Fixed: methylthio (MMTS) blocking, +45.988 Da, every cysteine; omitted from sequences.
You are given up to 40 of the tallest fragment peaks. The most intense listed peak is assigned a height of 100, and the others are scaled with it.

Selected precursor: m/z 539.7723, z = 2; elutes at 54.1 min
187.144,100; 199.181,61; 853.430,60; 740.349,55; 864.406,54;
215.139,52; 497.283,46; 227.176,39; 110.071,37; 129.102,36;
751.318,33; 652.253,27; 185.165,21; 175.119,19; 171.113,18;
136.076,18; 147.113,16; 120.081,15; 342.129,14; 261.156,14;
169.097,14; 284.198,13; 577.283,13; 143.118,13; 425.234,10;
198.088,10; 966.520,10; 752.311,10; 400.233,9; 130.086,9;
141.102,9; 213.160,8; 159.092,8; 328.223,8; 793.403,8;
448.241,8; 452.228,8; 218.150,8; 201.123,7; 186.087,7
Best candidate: TLLVNCQNK (confidence 99%)
PTMs: only the fixed ones
Calculated mass: 1077.5311 Da
Error: -1.0 ppm
Explained intensity: 38%
Backbone bonds with an ion: 5 of 8
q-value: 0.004
From protein: TBC1 domain family, member 15 (Tbc1d15, F7EZ89)
Protein positions: 192-200
Observed mass: 1077.530 Da
Ions assigned:
187.144,100 a2; 199.181,61 none; 853.430,60 none; 740.349,55 none; 864.406,54 y7;
215.139,52 b2; 497.283,46 none; 227.176,39 none; 110.071,37 none; 129.102,36 y1-H2O;
751.318,33 y6; 652.253,27 y5; 185.165,21 none; 175.119,19 none; 171.113,18 none;
136.076,18 none; 147.113,16 y1; 120.081,15 none; 342.129,14 none; 261.156,14 y2;
169.097,14 none; 284.198,13 none; 577.283,13 none; 143.118,13 none; 425.234,10 none;
198.088,10 none; 966.520,10 none; 752.311,10 none; 400.233,9 none; 130.086,9 y1-NH3;
141.102,9 none; 213.160,8 none; 159.092,8 none; 328.223,8 b3; 793.403,8 none;
448.241,8 none; 452.228,8 none; 218.150,8 none; 201.123,7 none; 186.087,7 none
Apparently also in the isolation window: LLIYETEAK [z=2] - y2 218.150, b2 227.176, y4 448.241, y5 577.283, y6 740.349, y7 853.430, y8 966.520

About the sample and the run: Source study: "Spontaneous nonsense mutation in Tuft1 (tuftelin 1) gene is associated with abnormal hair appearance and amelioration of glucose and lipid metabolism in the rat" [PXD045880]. The sample is from Rattus norvegicus. Sample details: strain: BXH6 recombinant inbred; material: liver; genotype: Tuft1 nonsense mutant. The proteins underwent trypsin digestion. MS2 spectra: HCD, acquired on Orbitrap Exploris 480.